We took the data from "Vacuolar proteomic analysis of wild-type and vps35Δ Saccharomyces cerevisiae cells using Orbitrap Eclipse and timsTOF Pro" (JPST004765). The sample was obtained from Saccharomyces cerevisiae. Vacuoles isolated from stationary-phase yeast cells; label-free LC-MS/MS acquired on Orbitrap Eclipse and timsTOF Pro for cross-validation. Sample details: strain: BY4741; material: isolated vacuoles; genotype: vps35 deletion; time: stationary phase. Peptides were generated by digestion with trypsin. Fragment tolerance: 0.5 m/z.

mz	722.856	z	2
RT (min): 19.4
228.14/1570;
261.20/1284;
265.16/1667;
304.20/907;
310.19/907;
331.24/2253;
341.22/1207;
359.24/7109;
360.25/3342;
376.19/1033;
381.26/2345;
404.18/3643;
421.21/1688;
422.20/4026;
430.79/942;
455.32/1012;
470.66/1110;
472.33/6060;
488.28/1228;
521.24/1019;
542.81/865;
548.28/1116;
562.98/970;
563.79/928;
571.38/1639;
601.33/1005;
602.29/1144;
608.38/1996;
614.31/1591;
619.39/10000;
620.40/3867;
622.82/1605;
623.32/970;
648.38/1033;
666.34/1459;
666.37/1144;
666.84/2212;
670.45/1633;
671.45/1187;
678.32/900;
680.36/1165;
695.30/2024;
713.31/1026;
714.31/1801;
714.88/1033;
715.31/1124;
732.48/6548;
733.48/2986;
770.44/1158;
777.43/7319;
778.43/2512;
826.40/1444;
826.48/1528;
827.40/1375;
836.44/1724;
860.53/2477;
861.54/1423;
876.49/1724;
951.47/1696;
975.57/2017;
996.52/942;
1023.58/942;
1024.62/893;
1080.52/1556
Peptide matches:
  EYEYQIFIPSR (prob. 99%)
Monoisotopic mass: 1443.7034 Da
Share of listed intensity explained: 46%
Bond coverage: 6 of 10
From protein: Arrestin-related trafficking adapter 3 (ALY2, P47029)
Residues: 465-475
Species: Saccharomyces cerevisiae
Order taken from the database: E1-E3, P9-R11
Peak identities:
ion	m/z
y3	359.24
y4	472.33
y5	619.39
y5(2+)	310.19
y6	732.48
y7	860.53
y7(2+)	430.79
y8	1023.58
b3	422.20
b5	713.31
b6	826.48
y3-H2O	341.22
y4-NH3	455.32
y5-H2O	601.33
b3-H2O	404.18
b5-H2O	695.30
a2	265.16
y5 13C	620.40
y6 13C	733.48
y7 13C	861.54